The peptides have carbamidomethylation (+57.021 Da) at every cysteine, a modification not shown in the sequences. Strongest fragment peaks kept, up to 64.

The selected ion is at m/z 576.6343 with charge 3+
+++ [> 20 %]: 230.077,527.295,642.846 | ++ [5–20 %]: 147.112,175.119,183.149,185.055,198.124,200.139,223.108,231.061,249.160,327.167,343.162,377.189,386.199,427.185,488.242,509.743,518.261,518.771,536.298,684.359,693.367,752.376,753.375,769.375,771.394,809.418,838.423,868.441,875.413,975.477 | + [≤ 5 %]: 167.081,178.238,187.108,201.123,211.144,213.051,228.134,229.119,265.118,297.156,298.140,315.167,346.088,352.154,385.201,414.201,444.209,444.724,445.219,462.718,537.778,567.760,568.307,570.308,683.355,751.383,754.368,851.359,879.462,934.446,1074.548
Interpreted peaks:
| m/z | ion |
|---|---|
| 147.112 | y1+ +K |
| 751.383 | y7+ |
| 838.423 | y8+ +S |
| 975.477 | y9+ +H |
| 488.242 | y9++ |
| 1074.548 | y10+ +V |
| 537.778 | y10++ |
| 642.846 | y12++ +PL |
| 693.367 | y13++ +T |
| 230.077 | b2+ +DN |
| 343.162 | b3+ +I |
| 444.209 | b4+ +T |
| 684.359 | y13-H2O++ |
| 213.051 | b2-NH3+ |
| 427.185 | b4-NH3+ |
| 315.167 | a3+ |
| 297.156 | int(PQA) |
Proposed peptide: DNITPLVHSGNPQAHK (0.99)
Formula: C74H118N24O24
Monoisotopic mass: 1726.8751 Da
Precursor error: +3.5 ppm
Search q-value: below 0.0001
From protein: Unconventional myosin-IXa (Myo9a, Q8C170)
Residues: 1685-1700
Taxon: Mus musculus
Neutral mass: 1726.881 Da

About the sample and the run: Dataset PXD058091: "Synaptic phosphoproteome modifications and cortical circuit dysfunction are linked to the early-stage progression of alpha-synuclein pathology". The biological source of the sample is Mus musculus. Conditions of this sample: strain: C57; material: sensorimotor cortex homogenate; treatment: alpha-synuclein preformed fibrils; time: 3 months post-injection; extract: phosphopeptide enrichment (PolyMAC). The protease used was trypsin. Acquired on Orbitrap Fusion Lumos with HCD.